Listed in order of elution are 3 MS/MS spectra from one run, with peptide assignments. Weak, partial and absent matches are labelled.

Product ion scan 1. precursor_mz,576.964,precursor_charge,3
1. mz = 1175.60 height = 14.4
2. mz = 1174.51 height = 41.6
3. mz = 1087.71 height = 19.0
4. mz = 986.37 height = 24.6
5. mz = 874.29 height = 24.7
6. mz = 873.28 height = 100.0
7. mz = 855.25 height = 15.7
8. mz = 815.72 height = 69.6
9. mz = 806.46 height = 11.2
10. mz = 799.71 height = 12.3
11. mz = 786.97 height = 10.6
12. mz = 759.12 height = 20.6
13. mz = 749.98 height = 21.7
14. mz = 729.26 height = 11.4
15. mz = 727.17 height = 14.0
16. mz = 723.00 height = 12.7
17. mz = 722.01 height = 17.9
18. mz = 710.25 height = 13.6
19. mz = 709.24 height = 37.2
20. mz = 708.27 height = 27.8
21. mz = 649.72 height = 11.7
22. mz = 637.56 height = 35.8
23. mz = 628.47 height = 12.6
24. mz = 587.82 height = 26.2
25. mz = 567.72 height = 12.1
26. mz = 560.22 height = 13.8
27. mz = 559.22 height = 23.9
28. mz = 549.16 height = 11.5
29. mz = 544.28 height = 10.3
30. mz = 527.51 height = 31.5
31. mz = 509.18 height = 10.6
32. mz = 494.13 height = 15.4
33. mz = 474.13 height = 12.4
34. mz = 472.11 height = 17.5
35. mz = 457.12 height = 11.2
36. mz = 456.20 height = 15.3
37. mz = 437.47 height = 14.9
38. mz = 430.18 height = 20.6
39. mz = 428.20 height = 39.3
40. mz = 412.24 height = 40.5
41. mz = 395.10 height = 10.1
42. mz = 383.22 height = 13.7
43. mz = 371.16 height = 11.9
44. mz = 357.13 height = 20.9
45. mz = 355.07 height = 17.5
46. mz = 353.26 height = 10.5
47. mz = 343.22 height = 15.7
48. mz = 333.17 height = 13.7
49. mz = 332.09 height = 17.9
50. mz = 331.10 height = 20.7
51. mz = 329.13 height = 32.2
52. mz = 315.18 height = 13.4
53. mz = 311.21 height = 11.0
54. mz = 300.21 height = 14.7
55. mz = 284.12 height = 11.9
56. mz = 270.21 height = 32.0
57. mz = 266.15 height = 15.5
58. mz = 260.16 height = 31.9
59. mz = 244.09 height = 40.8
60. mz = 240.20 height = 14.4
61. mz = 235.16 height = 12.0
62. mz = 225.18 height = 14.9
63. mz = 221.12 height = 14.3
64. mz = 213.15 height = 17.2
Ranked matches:
- VGEGIVSTIGSSDN[+0.9840]HKK	98%
Assigned peaks:
1. mz = 1175.60 height = 14.4 annotation = y11 M+1
2. mz = 1174.51 height = 41.6 annotation = y11
3. mz = 1087.71 height = 19.0 annotation = y10 or b12
4. mz = 986.37 height = 24.6 annotation = y9
5. mz = 874.29 height = 24.7 annotation = y8 M+1
6. mz = 873.28 height = 100.0 annotation = y8
7. mz = 855.25 height = 15.7 annotation = unknown
8. mz = 815.72 height = 69.6 annotation = y16^2
9. mz = 806.46 height = 11.2 annotation = unknown
10. mz = 799.71 height = 12.3 annotation = unknown
11. mz = 786.97 height = 10.6 annotation = y15^2
12. mz = 759.12 height = 20.6 annotation = unknown
13. mz = 749.98 height = 21.7 annotation = unknown
14. mz = 729.26 height = 11.4 annotation = y6
15. mz = 727.17 height = 14.0 annotation = unknown
16. mz = 723.00 height = 12.7 annotation = unknown
17. mz = 722.01 height = 17.9 annotation = unknown
18. mz = 710.25 height = 13.6 annotation = unknown
19. mz = 709.24 height = 37.2 annotation = unknown
20. mz = 708.27 height = 27.8 annotation = unknown
21. mz = 649.72 height = 11.7 annotation = unknown
22. mz = 637.56 height = 35.8 annotation = y12^2
23. mz = 628.47 height = 12.6 annotation = unknown
24. mz = 587.82 height = 26.2 annotation = y11^2
25. mz = 567.72 height = 12.1 annotation = unknown
26. mz = 560.22 height = 13.8 annotation = unknown
27. mz = 559.22 height = 23.9 annotation = unknown
28. mz = 549.16 height = 11.5 annotation = unknown
29. mz = 544.28 height = 10.3 annotation = unknown
30. mz = 527.51 height = 31.5 annotation = y4
31. mz = 509.18 height = 10.6 annotation = y4-H2O
32. mz = 494.13 height = 15.4 annotation = y9^2
33. mz = 474.13 height = 12.4 annotation = unknown
34. mz = 472.11 height = 17.5 annotation = unknown
35. mz = 457.12 height = 11.2 annotation = unknown
36. mz = 456.20 height = 15.3 annotation = b5
37. mz = 437.47 height = 14.9 annotation = y8^2
38. mz = 430.18 height = 20.6 annotation = unknown
39. mz = 428.20 height = 39.3 annotation = unknown
40. mz = 412.24 height = 40.5 annotation = y3
41. mz = 395.10 height = 10.1 annotation = unknown
42. mz = 383.22 height = 13.7 annotation = unknown
43. mz = 371.16 height = 11.9 annotation = unknown
44. mz = 357.13 height = 20.9 annotation = unknown
45. mz = 355.07 height = 17.5 annotation = unknown
46. mz = 353.26 height = 10.5 annotation = unknown
47. mz = 343.22 height = 15.7 annotation = b4
48. mz = 333.17 height = 13.7 annotation = unknown
49. mz = 332.09 height = 17.9 annotation = unknown
50. mz = 331.10 height = 20.7 annotation = unknown
51. mz = 329.13 height = 32.2 annotation = unknown
52. mz = 315.18 height = 13.4 annotation = a4
53. mz = 311.21 height = 11.0 annotation = unknown
54. mz = 300.21 height = 14.7 annotation = unknown
55. mz = 284.12 height = 11.9 annotation = unknown
56. mz = 270.21 height = 32.0 annotation = unknown
57. mz = 266.15 height = 15.5 annotation = unknown
58. mz = 260.16 height = 31.9 annotation = unknown
59. mz = 244.09 height = 40.8 annotation = unknown
60. mz = 240.20 height = 14.4 annotation = unknown
61. mz = 235.16 height = 12.0 annotation = unknown
62. mz = 225.18 height = 14.9 annotation = unknown
63. mz = 221.12 height = 14.3 annotation = unknown
64. mz = 213.15 height = 17.2 annotation = unknown

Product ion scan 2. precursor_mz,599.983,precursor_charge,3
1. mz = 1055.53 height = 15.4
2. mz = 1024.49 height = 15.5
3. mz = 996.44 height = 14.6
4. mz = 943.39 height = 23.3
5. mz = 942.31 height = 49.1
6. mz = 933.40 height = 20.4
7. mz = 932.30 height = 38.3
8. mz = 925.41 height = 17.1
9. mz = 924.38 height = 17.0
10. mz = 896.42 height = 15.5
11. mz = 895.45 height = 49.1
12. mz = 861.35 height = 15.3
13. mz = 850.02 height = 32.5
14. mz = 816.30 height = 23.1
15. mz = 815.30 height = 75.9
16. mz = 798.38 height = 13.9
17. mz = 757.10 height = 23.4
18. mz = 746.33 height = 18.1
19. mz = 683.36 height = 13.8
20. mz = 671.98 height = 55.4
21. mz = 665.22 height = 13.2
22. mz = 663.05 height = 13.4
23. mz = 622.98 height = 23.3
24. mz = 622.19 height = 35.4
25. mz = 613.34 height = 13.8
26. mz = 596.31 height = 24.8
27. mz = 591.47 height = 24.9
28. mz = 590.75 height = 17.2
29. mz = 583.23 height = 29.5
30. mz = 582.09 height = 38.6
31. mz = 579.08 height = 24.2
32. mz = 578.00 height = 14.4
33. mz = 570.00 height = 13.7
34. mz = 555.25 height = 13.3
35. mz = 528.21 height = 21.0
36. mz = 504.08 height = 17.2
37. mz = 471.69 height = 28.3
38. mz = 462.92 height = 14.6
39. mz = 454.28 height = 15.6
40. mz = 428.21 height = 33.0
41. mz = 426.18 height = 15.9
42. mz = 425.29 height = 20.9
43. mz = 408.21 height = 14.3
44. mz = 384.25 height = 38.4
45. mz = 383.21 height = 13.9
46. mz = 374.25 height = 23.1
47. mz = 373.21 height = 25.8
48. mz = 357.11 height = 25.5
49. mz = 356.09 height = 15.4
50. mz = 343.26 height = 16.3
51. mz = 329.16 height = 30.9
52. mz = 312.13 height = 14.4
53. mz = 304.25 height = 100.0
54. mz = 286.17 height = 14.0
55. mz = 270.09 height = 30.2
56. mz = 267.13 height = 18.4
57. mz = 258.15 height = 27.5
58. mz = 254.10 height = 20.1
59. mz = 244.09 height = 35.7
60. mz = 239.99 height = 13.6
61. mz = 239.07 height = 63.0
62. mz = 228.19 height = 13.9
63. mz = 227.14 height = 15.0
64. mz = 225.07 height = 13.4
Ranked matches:
- VGEGIVSTIGSSDNHK[+70.0419]K	80%
- VGEGIVSTIGSSDNHKK[+70.0419]	5%
Assigned peaks for the first candidate:
1. mz = 1055.53 height = 15.4 annotation = y9
2. mz = 1024.49 height = 15.5 annotation = unknown
3. mz = 996.44 height = 14.6 annotation = unknown
4. mz = 943.39 height = 23.3 annotation = y8 M+1
5. mz = 942.31 height = 49.1 annotation = y8
6. mz = 933.40 height = 20.4 annotation = unknown
7. mz = 932.30 height = 38.3 annotation = unknown
8. mz = 925.41 height = 17.1 annotation = unknown
9. mz = 924.38 height = 17.0 annotation = unknown
10. mz = 896.42 height = 15.5 annotation = unknown
11. mz = 895.45 height = 49.1 annotation = unknown
12. mz = 861.35 height = 15.3 annotation = unknown
13. mz = 850.02 height = 32.5 annotation = y16^2
14. mz = 816.30 height = 23.1 annotation = unknown
15. mz = 815.30 height = 75.9 annotation = unknown
16. mz = 798.38 height = 13.9 annotation = y6
17. mz = 757.10 height = 23.4 annotation = y14^2
18. mz = 746.33 height = 18.1 annotation = unknown
19. mz = 683.36 height = 13.8 annotation = unknown
20. mz = 671.98 height = 55.4 annotation = y12^2
21. mz = 665.22 height = 13.2 annotation = unknown
22. mz = 663.05 height = 13.4 annotation = unknown
23. mz = 622.98 height = 23.3 annotation = unknown
24. mz = 622.19 height = 35.4 annotation = y11^2
25. mz = 613.34 height = 13.8 annotation = unknown
26. mz = 596.31 height = 24.8 annotation = y4
27. mz = 591.47 height = 24.9 annotation = unknown
28. mz = 590.75 height = 17.2 annotation = unknown
29. mz = 583.23 height = 29.5 annotation = unknown
30. mz = 582.09 height = 38.6 annotation = unknown
31. mz = 579.08 height = 24.2 annotation = y10^2
32. mz = 578.00 height = 14.4 annotation = unknown
33. mz = 570.00 height = 13.7 annotation = unknown
34. mz = 555.25 height = 13.3 annotation = b6
35. mz = 528.21 height = 21.0 annotation = y9^2
36. mz = 504.08 height = 17.2 annotation = unknown
37. mz = 471.69 height = 28.3 annotation = y8^2
38. mz = 462.92 height = 14.6 annotation = unknown
39. mz = 454.28 height = 15.6 annotation = unknown
40. mz = 428.21 height = 33.0 annotation = unknown
41. mz = 426.18 height = 15.9 annotation = unknown
42. mz = 425.29 height = 20.9 annotation = unknown
43. mz = 408.21 height = 14.3 annotation = unknown
44. mz = 384.25 height = 38.4 annotation = unknown
45. mz = 383.21 height = 13.9 annotation = unknown
46. mz = 374.25 height = 23.1 annotation = unknown
47. mz = 373.21 height = 25.8 annotation = unknown
48. mz = 357.11 height = 25.5 annotation = unknown
49. mz = 356.09 height = 15.4 annotation = unknown
50. mz = 343.26 height = 16.3 annotation = b4
51. mz = 329.16 height = 30.9 annotation = unknown
52. mz = 312.13 height = 14.4 annotation = unknown
53. mz = 304.25 height = 100.0 annotation = unknown
54. mz = 286.17 height = 14.0 annotation = b3
55. mz = 270.09 height = 30.2 annotation = unknown
56. mz = 267.13 height = 18.4 annotation = unknown
57. mz = 258.15 height = 27.5 annotation = a3
58. mz = 254.10 height = 20.1 annotation = unknown
59. mz = 244.09 height = 35.7 annotation = unknown
60. mz = 239.99 height = 13.6 annotation = unknown
61. mz = 239.07 height = 63.0 annotation = unknown
62. mz = 228.19 height = 13.9 annotation = unknown
63. mz = 227.14 height = 15.0 annotation = unknown
64. mz = 225.07 height = 13.4 annotation = unknown

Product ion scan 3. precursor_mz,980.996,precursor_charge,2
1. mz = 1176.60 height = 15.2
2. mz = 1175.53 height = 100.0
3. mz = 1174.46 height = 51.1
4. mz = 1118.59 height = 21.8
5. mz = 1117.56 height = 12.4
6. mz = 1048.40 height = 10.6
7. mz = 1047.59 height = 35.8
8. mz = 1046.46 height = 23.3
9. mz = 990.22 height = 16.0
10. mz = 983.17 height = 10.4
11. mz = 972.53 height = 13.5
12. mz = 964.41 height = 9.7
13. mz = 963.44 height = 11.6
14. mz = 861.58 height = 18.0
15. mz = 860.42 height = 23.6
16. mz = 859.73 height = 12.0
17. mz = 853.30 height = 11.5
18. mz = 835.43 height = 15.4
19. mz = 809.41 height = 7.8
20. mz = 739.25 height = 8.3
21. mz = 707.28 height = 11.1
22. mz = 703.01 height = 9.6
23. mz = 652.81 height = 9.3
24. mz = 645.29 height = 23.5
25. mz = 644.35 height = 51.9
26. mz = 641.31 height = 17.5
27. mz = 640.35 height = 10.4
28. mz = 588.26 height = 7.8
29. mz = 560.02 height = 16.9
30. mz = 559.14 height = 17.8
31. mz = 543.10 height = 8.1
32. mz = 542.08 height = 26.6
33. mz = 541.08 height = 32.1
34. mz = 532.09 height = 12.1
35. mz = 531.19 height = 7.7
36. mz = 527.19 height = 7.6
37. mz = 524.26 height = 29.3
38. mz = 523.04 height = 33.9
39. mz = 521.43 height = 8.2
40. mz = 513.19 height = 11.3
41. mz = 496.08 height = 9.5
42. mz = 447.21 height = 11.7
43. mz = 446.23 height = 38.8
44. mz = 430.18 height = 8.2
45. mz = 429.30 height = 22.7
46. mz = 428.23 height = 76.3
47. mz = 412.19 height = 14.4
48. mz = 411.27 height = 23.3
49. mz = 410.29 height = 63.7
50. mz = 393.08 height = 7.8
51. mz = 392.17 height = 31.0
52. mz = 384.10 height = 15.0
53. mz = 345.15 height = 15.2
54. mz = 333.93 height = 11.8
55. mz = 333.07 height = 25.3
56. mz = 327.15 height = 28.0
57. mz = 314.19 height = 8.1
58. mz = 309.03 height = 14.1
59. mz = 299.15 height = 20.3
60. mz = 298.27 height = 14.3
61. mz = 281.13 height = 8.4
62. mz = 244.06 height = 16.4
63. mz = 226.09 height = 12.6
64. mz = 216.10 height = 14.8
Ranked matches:
- ENTTIVEGAGETDK[+70.0419]ISAR	40%
Assigned peaks:
1. mz = 1176.60 height = 15.2 annotation = unknown
2. mz = 1175.53 height = 100.0 annotation = unknown
3. mz = 1174.46 height = 51.1 annotation = y11
4. mz = 1118.59 height = 21.8 annotation = unknown
5. mz = 1117.56 height = 12.4 annotation = y10
6. mz = 1048.40 height = 10.6 annotation = unknown
7. mz = 1047.59 height = 35.8 annotation = unknown
8. mz = 1046.46 height = 23.3 annotation = y9
9. mz = 990.22 height = 16.0 annotation = unknown
10. mz = 983.17 height = 10.4 annotation = unknown
11. mz = 972.53 height = 13.5 annotation = unknown
12. mz = 964.41 height = 9.7 annotation = unknown
13. mz = 963.44 height = 11.6 annotation = unknown
14. mz = 861.58 height = 18.0 annotation = unknown
15. mz = 860.42 height = 23.6 annotation = y7
16. mz = 859.73 height = 12.0 annotation = unknown
17. mz = 853.30 height = 11.5 annotation = unknown
18. mz = 835.43 height = 15.4 annotation = unknown
19. mz = 809.41 height = 7.8 annotation = y15^2
20. mz = 739.25 height = 8.3 annotation = unknown
21. mz = 707.28 height = 11.1 annotation = unknown
22. mz = 703.01 height = 9.6 annotation = unknown
23. mz = 652.81 height = 9.3 annotation = unknown
24. mz = 645.29 height = 23.5 annotation = y5 M+1
25. mz = 644.35 height = 51.9 annotation = y5
26. mz = 641.31 height = 17.5 annotation = b6-NH3
27. mz = 640.35 height = 10.4 annotation = b6-H2O
28. mz = 588.26 height = 7.8 annotation = y11^2
29. mz = 560.02 height = 16.9 annotation = unknown
30. mz = 559.14 height = 17.8 annotation = b5
31. mz = 543.10 height = 8.1 annotation = unknown
32. mz = 542.08 height = 26.6 annotation = unknown
33. mz = 541.08 height = 32.1 annotation = unknown
34. mz = 532.09 height = 12.1 annotation = unknown
35. mz = 531.19 height = 7.7 annotation = a5
36. mz = 527.19 height = 7.6 annotation = unknown
37. mz = 524.26 height = 29.3 annotation = unknown
38. mz = 523.04 height = 33.9 annotation = unknown
39. mz = 521.43 height = 8.2 annotation = unknown
40. mz = 513.19 height = 11.3 annotation = unknown
41. mz = 496.08 height = 9.5 annotation = unknown
42. mz = 447.21 height = 11.7 annotation = y4 M+1
43. mz = 446.23 height = 38.8 annotation = y4
44. mz = 430.18 height = 8.2 annotation = unknown
45. mz = 429.30 height = 22.7 annotation = unknown
46. mz = 428.23 height = 76.3 annotation = y4-H2O or b4-H2O
47. mz = 412.19 height = 14.4 annotation = unknown
48. mz = 411.27 height = 23.3 annotation = unknown
49. mz = 410.29 height = 63.7 annotation = unknown
50. mz = 393.08 height = 7.8 annotation = unknown
51. mz = 392.17 height = 31.0 annotation = unknown
52. mz = 384.10 height = 15.0 annotation = unknown
53. mz = 345.15 height = 15.2 annotation = b3
54. mz = 333.93 height = 11.8 annotation = unknown
55. mz = 333.07 height = 25.3 annotation = y3
56. mz = 327.15 height = 28.0 annotation = b3-H2O
57. mz = 314.19 height = 8.1 annotation = unknown
58. mz = 309.03 height = 14.1 annotation = unknown
59. mz = 299.15 height = 20.3 annotation = unknown
60. mz = 298.27 height = 14.3 annotation = unknown
61. mz = 281.13 height = 8.4 annotation = unknown
62. mz = 244.06 height = 16.4 annotation = b2
63. mz = 226.09 height = 12.6 annotation = b2-H2O
64. mz = 216.10 height = 14.8 annotation = a2

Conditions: The biological source of the sample is Bacillus subtilis subsp. subtilis NCIB 3610 = ATCC 6051 = DSM 10. Recorded for this sample: strain: NCIB 3610; material: pellicle biofilm cells; time: 28 h. Digestion was done with trypsin. Which fragmentation method? HCD. Fragment masses are of low resolution, good to about 0.5 m/z.